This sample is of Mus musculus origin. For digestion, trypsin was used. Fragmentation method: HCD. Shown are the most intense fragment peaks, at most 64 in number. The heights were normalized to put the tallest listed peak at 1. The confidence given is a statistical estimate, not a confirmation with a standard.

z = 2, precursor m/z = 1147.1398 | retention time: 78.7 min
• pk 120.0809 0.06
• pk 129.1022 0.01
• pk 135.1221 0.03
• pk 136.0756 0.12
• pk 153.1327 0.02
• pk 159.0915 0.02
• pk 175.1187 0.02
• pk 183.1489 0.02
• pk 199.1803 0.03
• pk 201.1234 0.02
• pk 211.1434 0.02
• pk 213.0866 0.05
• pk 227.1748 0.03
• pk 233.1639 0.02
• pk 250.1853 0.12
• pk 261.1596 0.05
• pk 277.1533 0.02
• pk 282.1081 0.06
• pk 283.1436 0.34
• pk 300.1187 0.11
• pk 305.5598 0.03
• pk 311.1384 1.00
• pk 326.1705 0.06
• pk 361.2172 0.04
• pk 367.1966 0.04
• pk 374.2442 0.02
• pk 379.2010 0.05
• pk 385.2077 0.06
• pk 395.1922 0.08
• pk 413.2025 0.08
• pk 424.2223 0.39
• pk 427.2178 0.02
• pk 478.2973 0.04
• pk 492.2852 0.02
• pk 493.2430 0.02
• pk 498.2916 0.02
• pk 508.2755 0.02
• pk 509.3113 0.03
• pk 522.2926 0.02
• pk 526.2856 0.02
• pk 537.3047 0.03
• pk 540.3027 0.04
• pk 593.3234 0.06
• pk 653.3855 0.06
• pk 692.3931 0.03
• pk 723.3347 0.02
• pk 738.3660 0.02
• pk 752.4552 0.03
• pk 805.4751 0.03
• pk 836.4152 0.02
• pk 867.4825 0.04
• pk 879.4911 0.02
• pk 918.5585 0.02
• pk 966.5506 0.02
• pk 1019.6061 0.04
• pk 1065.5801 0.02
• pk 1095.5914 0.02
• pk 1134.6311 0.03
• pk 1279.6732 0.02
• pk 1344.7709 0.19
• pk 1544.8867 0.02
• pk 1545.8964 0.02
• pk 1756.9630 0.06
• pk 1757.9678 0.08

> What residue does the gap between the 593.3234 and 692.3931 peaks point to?
The spacing comes out at 99.0697. That corresponds to valine (V), residue mass 99.0684.

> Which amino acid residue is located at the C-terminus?
It is lysine (K).

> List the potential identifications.
YFILPDSLPLDTLLVDVEPK(+6) - 99%

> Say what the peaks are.
120.0809 (imm. F); 135.1221 (y1-H2O); 136.0756 (imm. Y); 153.1327 (y1); 183.1489 (int LP-CO); 199.1803 (int IL-CO); 201.1234 (int SL); 211.1434 (int LP); 213.0866 (int PD); 227.1748 (int IL); 233.1639 (int FI-CO); 250.1853 (y2); 261.1596 (int FI); 282.1081 (int PDS-H2O); 283.1436 (a2); 300.1187 (int PDS); 311.1384 (b2); 326.1705 (int LPD); 361.2172 (y3-H2O); 374.2442 (int FIL); 413.2025 (int LPDS); 424.2223 (b3); 427.2178 (int PLDT); 478.2973 (y4); 509.3113 (a4); 537.3047 (b4); 540.3027 (int PLDTL); 593.3234 (y5); 653.3855 (int PLDTLL); 692.3931 (y6); 805.4751 (y7); 836.4152 (b7); 918.5585 (y8); 1019.6061 (y9); 1134.6311 (y10); 1344.7709 (y12); 1544.8867 (y14); 1545.8964 (y14+i); 1756.9630 (y16); 1757.9678 (y16+i)

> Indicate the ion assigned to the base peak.
Ion: b2. m/z: 311.1384. Corresponds to the first 2 residues (YF), charge 1+.

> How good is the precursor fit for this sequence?
With a calculated m/z of 1147.1373, the error comes to +2.2 ppm.